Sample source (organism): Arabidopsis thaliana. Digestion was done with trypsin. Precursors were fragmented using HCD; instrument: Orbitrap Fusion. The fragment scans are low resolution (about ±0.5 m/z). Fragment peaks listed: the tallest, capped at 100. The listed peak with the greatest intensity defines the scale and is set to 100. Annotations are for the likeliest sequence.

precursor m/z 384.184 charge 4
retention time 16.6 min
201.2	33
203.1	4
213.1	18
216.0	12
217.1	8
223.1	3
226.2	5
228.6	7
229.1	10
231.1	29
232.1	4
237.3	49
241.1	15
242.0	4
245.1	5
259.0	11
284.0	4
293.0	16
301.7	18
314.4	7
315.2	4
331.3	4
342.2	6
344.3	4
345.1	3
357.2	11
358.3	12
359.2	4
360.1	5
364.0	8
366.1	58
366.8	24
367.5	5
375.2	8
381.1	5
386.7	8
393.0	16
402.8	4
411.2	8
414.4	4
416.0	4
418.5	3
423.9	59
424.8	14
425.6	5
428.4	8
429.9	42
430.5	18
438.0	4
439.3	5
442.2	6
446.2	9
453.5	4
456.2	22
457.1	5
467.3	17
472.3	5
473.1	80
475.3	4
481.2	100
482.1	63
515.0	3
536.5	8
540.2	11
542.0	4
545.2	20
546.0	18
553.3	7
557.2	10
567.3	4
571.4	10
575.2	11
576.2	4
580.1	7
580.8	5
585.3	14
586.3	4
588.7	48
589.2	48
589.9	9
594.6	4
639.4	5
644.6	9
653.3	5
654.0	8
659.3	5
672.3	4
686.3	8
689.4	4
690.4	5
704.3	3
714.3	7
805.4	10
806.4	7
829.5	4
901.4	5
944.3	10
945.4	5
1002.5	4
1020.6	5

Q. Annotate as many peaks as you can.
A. 201.2 = a(2) | 229.1 = b(2) | 237.3 = y(4)(2+) | 301.7 = y(5)(2+) | 331.3 = y(2) | 358.3 = b(3) | 359.2 = b(3) 13C | 366.1 = y(6)(2+) | 423.9 = y(7)(2+) | 456.2 = y(4)-NH3 | 457.1 = y(4)-NH3 13C | 473.1 = y(4) | 481.2 = y(8)(2+) | 545.2 = y(9)(2+) or a(5) | 585.3 = y(5)-NH3 | 586.3 = y(5)-NH3 13C | 589.2 = y(10)(2+) | 653.3 = y(11)(2+)

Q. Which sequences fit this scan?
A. VEESKDDEEAARR
Match probability: 0.99
Alternative assignments: none

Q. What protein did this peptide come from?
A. TSA1-like protein (NAI2, Q9LSB4), residues 136 to 148 (not unique: other genes encoding it, 2).

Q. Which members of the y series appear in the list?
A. y2, y4, y5, y6, y7, y8, y10 and y11.